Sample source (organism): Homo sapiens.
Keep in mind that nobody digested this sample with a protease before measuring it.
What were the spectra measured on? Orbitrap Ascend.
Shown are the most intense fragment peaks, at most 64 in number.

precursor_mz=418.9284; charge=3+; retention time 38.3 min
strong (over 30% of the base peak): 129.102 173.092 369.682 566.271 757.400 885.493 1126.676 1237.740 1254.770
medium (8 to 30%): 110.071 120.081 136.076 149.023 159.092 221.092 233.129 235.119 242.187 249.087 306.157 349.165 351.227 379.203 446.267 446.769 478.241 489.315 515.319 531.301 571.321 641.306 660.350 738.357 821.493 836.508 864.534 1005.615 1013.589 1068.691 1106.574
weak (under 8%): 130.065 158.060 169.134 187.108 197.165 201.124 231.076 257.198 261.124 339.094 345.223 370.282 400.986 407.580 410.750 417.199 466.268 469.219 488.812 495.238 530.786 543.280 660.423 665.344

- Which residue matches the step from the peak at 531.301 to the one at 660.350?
  They sit 129.049 apart, and that matches glutamate (E) (residue mass 129.043).

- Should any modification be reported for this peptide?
  The answer is no.

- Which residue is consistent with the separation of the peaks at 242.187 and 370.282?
  With a residue mass of 128.095, lysine (K) matches the gap of 128.095.

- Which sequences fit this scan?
  - KLKKPEAVRW, 99%

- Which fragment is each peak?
  757.400 = y6, 1254.770 = p, 885.493 = y7, 1126.676 = y9, 660.350 = y5, 1013.589 = y8, 531.301 = y4, 379.203 = y6++, 242.187 = b2, 159.092 = immonium W, 370.282 = b3

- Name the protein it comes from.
  Protein SGT1 homolog (SUGT1, Q9Y2Z0), residues 245 to 254.

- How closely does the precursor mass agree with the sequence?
  Expected m/z 418.9276; deviation +2.0 ppm.

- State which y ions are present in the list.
  y4, y5, y6, y7, y8 and y9.

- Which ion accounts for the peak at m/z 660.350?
  m/z 660.350 corresponds to y5, i.e. the last 5 residues (EAVRW), charge 1+.